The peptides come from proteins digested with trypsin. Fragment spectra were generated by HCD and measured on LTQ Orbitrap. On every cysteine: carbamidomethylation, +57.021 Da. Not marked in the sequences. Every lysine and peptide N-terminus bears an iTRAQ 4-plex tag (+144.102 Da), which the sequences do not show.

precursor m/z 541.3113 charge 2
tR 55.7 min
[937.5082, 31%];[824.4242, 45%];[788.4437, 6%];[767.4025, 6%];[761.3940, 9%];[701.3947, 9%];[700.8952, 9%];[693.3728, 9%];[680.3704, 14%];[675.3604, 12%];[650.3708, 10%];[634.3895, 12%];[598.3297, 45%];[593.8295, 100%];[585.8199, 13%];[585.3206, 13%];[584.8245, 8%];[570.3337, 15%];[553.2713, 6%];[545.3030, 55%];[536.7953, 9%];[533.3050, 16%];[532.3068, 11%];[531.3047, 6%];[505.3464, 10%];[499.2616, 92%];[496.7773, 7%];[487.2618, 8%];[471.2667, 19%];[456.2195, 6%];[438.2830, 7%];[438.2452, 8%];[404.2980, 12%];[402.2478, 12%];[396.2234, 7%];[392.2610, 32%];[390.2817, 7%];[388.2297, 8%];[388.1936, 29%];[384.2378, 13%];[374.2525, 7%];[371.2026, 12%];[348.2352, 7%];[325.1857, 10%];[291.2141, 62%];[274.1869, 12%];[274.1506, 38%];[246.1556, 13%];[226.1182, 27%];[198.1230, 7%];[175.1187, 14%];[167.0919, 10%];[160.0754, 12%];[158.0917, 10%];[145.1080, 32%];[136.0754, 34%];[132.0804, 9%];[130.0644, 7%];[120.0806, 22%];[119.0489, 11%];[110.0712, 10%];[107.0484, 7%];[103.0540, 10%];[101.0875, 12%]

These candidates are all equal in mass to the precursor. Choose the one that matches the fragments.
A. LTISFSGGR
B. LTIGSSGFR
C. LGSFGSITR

C
Per candidate, the matched b and y ions number 2 for A, 3 for B and 7 for C.

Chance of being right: 99%
Fragment annotation: 120.0806 Imm-F; 145.1080 tag ion; 158.0917 y1-NH3; 175.1187 y1; 374.2525 a3; 384.2378 b3-H2O; 402.2478 b3; 531.3047 b4-H2O; 532.3068 parent-H2O 2+; 533.3050 y5; 675.3604 b6-H2O; 680.3704 y6; 693.3728 b6; 767.4025 y7; 788.4437 b7-H2O; 824.4242 y8